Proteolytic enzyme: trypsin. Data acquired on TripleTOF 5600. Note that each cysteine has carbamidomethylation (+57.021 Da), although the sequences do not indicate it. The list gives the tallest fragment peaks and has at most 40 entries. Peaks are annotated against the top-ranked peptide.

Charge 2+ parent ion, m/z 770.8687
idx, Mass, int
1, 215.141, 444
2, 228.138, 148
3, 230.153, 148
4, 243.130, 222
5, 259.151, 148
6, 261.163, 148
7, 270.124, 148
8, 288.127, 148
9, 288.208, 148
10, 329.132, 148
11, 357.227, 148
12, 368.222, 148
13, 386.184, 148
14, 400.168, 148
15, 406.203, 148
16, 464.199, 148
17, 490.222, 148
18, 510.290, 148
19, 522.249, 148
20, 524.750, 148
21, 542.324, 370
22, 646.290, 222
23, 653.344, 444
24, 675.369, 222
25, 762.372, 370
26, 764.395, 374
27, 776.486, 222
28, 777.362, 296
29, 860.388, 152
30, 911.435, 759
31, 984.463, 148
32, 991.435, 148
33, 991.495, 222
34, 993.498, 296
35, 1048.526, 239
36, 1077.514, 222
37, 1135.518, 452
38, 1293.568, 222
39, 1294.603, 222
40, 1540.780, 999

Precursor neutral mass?
The value is 1539.723 Da, the product of (m/z − 1.00728) and 2.

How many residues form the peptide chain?
13 residues.

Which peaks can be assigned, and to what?
- a2, 215.141
- y2-H2O, 230.153
- b2, 243.130
- b3, 406.203
- y9++, 524.750
- b6, 777.362
- b7-H2O, 860.388
- y8, 911.435
- y9, 1048.526
- b9, 1077.514
- y10, 1135.518
- b11, 1293.568

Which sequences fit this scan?
EIYSHFTQATDTK (almost certain, 99%)

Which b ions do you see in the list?
b2, b3, b6, b9 and b11.